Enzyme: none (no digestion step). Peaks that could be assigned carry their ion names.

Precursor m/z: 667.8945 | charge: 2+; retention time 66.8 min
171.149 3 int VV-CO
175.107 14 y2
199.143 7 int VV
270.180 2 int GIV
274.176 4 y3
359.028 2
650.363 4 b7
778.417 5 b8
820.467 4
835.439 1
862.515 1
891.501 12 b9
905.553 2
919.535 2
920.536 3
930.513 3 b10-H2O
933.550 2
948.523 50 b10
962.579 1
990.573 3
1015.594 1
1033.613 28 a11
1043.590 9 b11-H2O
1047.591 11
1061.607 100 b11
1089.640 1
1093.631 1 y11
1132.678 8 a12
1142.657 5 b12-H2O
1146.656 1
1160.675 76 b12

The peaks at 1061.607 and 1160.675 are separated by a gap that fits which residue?
The match is valine (V): gap 99.068, residue mass 99.068.

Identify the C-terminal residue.
Residue: glycine (G).

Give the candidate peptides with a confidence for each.
GALGTLHQLGIVVG
Conf.: 0.99

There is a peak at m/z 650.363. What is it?
m/z 650.363 represents b7, namely the first 7 residues (GALGTLH), charge 1+.

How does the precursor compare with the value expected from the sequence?
We calculate m/z 667.8932, so the error is +2.0 ppm.